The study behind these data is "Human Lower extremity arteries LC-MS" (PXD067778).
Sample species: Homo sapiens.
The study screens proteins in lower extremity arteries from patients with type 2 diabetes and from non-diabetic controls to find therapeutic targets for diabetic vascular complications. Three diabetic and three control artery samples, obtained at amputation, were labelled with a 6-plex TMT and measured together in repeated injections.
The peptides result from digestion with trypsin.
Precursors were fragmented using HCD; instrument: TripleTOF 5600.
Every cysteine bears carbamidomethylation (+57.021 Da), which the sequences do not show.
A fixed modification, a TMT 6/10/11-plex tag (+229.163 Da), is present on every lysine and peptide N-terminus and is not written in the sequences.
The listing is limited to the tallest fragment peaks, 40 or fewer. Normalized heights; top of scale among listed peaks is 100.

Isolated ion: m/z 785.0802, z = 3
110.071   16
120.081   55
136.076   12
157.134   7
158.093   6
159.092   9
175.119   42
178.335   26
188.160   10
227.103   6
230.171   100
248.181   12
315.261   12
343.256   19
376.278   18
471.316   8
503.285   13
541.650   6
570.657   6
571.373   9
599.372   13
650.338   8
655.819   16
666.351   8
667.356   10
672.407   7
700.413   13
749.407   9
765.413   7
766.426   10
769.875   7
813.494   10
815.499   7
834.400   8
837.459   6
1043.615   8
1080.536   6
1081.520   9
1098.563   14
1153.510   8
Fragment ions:
158.093: y1-NH3
175.119: y1
230.171: intact tag
315.261: a1
343.256: b1
471.316: b3
599.372: b4
815.499: y7
1043.615: y9
Proposed peptide: LAGQLESMNDVEELTALLR and a sodium ion in place of a proton (+21.982 Da), position not fixed by the fragments - 40%
Observed mass: 2352.219 Da